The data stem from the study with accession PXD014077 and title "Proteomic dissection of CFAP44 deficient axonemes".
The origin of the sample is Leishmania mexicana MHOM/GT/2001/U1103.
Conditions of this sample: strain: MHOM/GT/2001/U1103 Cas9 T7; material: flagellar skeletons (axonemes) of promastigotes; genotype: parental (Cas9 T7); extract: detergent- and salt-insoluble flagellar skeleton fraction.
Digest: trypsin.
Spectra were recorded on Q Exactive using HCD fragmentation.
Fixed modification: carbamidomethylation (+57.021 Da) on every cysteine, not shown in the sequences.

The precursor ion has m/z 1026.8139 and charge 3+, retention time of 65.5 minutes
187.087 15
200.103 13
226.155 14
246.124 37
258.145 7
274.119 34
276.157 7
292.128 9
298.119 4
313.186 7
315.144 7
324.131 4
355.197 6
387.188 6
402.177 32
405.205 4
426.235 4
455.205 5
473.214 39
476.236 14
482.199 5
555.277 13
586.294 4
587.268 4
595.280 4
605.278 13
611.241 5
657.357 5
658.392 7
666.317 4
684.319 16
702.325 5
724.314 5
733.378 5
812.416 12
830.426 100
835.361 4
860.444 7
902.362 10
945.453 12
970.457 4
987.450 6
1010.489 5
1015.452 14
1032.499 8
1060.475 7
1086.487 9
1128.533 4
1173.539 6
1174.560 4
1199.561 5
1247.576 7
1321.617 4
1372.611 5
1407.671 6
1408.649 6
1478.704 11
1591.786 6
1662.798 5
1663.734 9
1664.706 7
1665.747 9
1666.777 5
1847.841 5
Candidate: SWQAIYQEGTDHAIASFLDDPKEAEEK [high]
Elemental formula: C136H200N34O48 | Calculated mass: 3077.4254 Da | Precursor error: -1.8 ppm | Share of listed intensity explained: 69% | Bonds covered: 14 of 26 | Protein match: DM10 domain-containing protein (LMXM_27_0870, E9AYY9) | Species: Leishmania mexicana
What each peak is: 200.103 int QA, 226.155 int PK, 246.124 a2, 258.145 y2-H2O, 274.119 b2, 276.157 y2, 292.128 int YQ, 313.186 int QAI, 315.144 int WQ, 324.131 int DHA, 355.197 int PKE, 387.188 y3-H2O, 402.177 b3, 426.235 int PKEA, 455.205 b4-H2O, 473.214 b4, 476.236 y4, 555.277 int PKEAE, 586.294 b5, 587.268 y5-H2O, 605.278 y5, 684.319 int PKEAEE, 733.378 y6, 812.416 y7-H2O, 830.426 y7, 945.453 y8, 1060.475 y9, 1173.539 b21++, 1407.671 y12, 1478.704 y13, 1591.786 y14